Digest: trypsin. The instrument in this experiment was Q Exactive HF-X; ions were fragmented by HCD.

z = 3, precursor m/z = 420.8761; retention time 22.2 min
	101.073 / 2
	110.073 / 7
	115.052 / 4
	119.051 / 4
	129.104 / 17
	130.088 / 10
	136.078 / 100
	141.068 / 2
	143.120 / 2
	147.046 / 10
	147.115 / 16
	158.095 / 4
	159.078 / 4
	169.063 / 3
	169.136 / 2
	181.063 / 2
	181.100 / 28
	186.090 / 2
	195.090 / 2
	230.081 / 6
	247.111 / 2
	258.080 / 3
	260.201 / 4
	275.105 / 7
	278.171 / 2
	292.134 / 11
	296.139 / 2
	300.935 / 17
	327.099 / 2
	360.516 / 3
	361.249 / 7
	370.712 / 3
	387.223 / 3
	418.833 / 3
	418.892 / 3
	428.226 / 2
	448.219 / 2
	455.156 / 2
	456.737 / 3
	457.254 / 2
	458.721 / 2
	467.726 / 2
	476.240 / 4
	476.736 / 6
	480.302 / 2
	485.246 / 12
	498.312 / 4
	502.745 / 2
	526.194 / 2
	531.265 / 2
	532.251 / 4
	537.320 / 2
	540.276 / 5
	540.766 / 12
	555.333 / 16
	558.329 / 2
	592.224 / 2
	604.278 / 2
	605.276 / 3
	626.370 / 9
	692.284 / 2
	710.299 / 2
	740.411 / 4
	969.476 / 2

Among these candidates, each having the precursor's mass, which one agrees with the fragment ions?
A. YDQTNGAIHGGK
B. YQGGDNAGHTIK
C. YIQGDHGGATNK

Choose B, YQGGDNAGHTIK. The number of matched b and y ions is 1 for A, 13 for B and 1 for C.

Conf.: 0.99
Ion assignments:
* 147.115 = y1 +K
* 260.201 = y2 +I
* 361.249 = y3 +T
* 498.312 = y4 +H
* 555.333 = y5 +G
* 278.171 = y5(2+)
* 626.370 = y6 +A
* 740.411 = y7 +N
* 370.712 = y7(2+)
* 428.226 = y8(2+) +D
* 456.737 = y9(2+) +G
* 485.246 = y10(2+) +G
* 292.134 = b2 +YQ
* 129.104 = y1-H2O
* 130.088 = y1-NH3
* 480.302 = y4-H2O
* 537.320 = y5-H2O
* 448.219 = y9-NH3(2+)
* 476.240 = y10-H2O(2+)
* 476.736 = y10-NH3(2+)
* 540.276 = y11-H2O(2+)
* 540.766 = y11-NH3(2+)
* 275.105 = b2-NH3
* 115.052 = internal GG
* 158.095 = internal QG-CO
* 186.090 = internal QG
* 195.090 = internal GH
* 230.081 = internal DN
* 296.139 = internal GHT
* 101.073 = imm Q
* 110.073 = imm H
* 136.078 = imm Y